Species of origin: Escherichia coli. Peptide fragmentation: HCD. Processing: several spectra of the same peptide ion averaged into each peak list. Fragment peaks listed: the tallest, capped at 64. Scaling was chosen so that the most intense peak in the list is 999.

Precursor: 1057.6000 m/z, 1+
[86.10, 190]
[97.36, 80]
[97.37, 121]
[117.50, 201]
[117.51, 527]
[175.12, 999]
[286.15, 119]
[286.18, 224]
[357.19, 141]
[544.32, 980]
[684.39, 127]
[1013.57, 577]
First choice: TAIVEGLAQR, probability 90%
Formula: C45H80N14O15; Cleavages seen: 4 of 9; Source protein: Chaperone protein ClpB (clpB, P63284); Residues whose order the peaks leave open: T1-I3, V4-E5, G6-L7, A8-Q9
Ions assigned:
175.12	y1
544.32	y5
286.18	b3
684.39	b7
86.10	imm. L/I